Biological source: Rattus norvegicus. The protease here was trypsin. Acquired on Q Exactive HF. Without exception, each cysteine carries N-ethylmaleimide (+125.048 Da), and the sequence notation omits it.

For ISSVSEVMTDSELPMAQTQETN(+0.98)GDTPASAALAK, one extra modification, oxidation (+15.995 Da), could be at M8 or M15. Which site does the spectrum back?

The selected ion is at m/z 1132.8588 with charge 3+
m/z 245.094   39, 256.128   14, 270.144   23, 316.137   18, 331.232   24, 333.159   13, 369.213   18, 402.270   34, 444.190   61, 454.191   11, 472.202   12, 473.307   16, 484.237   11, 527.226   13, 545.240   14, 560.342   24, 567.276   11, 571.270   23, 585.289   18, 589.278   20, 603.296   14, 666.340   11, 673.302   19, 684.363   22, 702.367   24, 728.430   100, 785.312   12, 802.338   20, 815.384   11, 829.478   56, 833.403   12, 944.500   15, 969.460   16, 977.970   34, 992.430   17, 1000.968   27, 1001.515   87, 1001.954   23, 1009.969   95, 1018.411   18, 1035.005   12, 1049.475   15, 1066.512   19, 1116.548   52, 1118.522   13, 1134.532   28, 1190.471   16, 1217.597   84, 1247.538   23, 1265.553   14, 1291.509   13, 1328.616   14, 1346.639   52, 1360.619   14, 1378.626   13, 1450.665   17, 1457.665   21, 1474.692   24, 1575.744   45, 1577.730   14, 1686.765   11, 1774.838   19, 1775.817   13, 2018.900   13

The ions y20++ at 1009.969, b10 at 1049.475 and y21++ at 1066.512 fit M15 and not M8. The modification sits at M15, so the peptide is ISSVSEVMTDSELPM(+15.99)AQTQETN(+0.98)GDTPASAALAK.

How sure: very likely, 95%
Fragment ions:
internal-PM(+15.99) 245.094
internal-PAS 256.128
b3-H2O 270.144
y3 331.232
b4-H2O 369.213
y4 402.270
internal-PM(+15.99)AQ 444.190
y5 473.307
internal-PM(+15.99)AQT 545.240
y6 560.342
b6-H2O 585.289
b6 603.296
b7-H2O 684.363
b7 702.367
y8 728.430
b8-H2O 815.384
y9 829.478
b8 833.403
y10 944.500
y20-CH4SO++ 977.970
y20-H2O++ 1000.968
y11 1001.515
y20++ 1009.969
b10 1049.475
y21++ 1066.512
y12 1116.548
y13 1217.597
b12-H2O 1247.538
b12 1265.553
y14-H2O 1328.616
y14 1346.639
b13-H2O 1360.619
b13 1378.626
b14-H2O 1457.665
y15 1474.692
y16 1575.744
y17-NH3 1686.765
y18 1774.838